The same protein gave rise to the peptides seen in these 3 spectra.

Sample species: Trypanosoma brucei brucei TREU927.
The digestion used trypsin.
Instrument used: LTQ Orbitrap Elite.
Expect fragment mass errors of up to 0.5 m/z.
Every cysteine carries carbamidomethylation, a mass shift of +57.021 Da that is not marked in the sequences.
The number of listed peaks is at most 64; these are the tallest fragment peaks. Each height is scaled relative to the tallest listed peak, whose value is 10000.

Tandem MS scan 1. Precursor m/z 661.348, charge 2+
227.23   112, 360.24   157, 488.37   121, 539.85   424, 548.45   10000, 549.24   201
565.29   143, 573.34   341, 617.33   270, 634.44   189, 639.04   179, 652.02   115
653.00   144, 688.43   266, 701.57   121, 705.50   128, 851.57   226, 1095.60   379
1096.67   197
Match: LLPFYAEQQGR, 99%
Ions assigned:
mz,ion
548.45,y9++
1095.60,y9
617.33,y5
688.43,y6
851.57,y7
1096.67,y9 isotope
634.44,b5
360.24,y3
705.50,b6
488.37,y4
227.23,b2

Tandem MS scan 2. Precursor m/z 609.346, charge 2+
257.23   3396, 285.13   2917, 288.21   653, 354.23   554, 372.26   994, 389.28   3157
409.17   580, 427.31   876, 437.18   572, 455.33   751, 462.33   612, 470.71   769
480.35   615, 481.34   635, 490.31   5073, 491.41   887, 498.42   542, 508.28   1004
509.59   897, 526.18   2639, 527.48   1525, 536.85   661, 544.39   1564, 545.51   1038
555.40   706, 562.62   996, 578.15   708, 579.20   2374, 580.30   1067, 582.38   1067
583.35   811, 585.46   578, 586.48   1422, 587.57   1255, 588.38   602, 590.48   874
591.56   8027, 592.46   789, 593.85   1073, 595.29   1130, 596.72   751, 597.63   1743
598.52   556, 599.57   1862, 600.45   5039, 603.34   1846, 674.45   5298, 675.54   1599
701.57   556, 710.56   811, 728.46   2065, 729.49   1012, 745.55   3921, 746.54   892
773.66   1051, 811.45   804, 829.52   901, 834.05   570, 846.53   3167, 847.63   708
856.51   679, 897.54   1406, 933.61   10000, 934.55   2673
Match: GAGVSTAALTTLR, 99%
Ions assigned:
mz,ion
933.61,y9
674.45,y6
490.31,y4
600.45,parent-H2O++
745.55,y7
257.23,a4
846.53,y8
389.28,y3
285.13,b4
934.55,y9 isotope
728.46,b9
603.34,y5
675.54,y6 isotope
544.39,b7
729.49,b9 isotope
372.26,b5
829.52,b10
746.54,y7 isotope
491.41,y4 isotope
811.45,b10-H2O
455.33,b6-H2O
847.63,y8 isotope
288.21,y2
585.46,y5-H2O
354.23,b5-H2O

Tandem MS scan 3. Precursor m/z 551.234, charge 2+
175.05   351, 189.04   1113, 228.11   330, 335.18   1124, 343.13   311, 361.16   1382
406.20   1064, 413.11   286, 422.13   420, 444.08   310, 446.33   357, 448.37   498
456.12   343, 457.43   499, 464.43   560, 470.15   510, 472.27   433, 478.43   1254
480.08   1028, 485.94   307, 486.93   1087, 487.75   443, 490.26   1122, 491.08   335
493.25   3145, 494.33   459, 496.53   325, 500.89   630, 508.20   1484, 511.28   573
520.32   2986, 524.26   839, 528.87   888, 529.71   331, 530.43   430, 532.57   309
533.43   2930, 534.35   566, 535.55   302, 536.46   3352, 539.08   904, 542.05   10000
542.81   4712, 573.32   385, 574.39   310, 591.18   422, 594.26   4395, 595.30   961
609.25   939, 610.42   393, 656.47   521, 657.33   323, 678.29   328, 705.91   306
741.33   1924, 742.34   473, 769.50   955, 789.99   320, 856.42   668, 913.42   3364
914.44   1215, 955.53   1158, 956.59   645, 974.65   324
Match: TSGDFTSACR, 99%
Ions assigned:
mz,ion
542.05,parent-H2O++
594.26,y5
913.42,y8
493.25,y4
741.33,y6
508.20,b5
361.16,b4
914.44,y8 isotope
335.18,y2
490.26,b5-H2O
189.04,b2
406.20,y3
595.30,y5 isotope
609.25,b6
856.42,y7
742.34,y6 isotope
494.33,y4 isotope
591.18,b6-H2O
610.42,b6 isotope
175.05,y1
491.08,b5-H2O isotope
228.11,b3-H2O
678.29,b7-H2O
343.13,b4-H2O

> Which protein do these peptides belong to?
Uncharacterized protein (25N14.160, Q586K1).

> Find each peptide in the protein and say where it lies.
LLPFYAEQQGR (332-342), TSGDFTSACR (379-388), GAGVSTAALTTLR (694-706).

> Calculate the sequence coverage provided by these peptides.
34 out of 1039 residues (3%).